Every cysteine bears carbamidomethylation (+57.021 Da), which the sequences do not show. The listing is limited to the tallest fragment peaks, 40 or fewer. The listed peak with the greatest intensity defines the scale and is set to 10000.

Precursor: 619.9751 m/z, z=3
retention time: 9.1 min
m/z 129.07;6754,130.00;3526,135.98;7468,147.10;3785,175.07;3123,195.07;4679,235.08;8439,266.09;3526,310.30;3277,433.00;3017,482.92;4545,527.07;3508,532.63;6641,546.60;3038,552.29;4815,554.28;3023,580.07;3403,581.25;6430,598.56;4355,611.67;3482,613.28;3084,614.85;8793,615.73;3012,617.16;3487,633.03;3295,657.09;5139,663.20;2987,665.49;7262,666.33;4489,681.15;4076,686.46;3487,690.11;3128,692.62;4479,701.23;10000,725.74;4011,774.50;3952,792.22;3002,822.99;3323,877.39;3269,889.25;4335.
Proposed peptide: YVGHAPNQNLTHGHNAK 0.99
Modified residues: none
Formula: C80H120N28O24
Precursor mass error: +0.2 ppm
Matched intensity: 28%
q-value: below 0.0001
From protein: Paired amphipathic helix protein Sin3a (Sin3A, A0A0B4K765)
Organism: Drosophila melanogaster
Neutral mass: 1856.903 Da
Stretches of unproven order: Y1-H4, A5-P6, N7-N9, L10-T11, H12-A16
Annotation:
m/z 129.07;6754 y1-H2O,130.00;3526 unknown,135.98;7468 immonium Y,147.10;3785 y1,175.07;3123 unknown,195.07;4679 unknown,235.08;8439 a2 or y4++,266.09;3526 unknown,310.30;3277 unknown,433.00;3017 unknown,482.92;4545 unknown,527.07;3508 unknown,532.63;6641 unknown,546.60;3038 unknown,552.29;4815 unknown,554.28;3023 unknown,580.07;3403 unknown,581.25;6430 unknown,598.56;4355 b11++,611.67;3482 unknown,613.28;3084 unknown,614.85;8793 unknown,615.73;3012 unknown,617.16;3487 y11++,633.03;3295 unknown,657.09;5139 unknown,663.20;2987 y6,665.49;7262 unknown,666.33;4489 unknown,681.15;4076 unknown,686.46;3487 unknown,690.11;3128 unknown,692.62;4479 unknown,701.23;10000 y13++,725.74;4011 unknown,774.50;3952 unknown,792.22;3002 unknown,822.99;3323 unknown,877.39;3269 y8,889.25;4335 unknown.

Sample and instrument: The study's record names Drosophila melanogaster and Homo sapiens. Experimental condition: strain: S2. The proteins had been digested by trypsin. Which instrument? Orbitrap Fusion. Expect fragment mass errors of up to 0.5 m/z.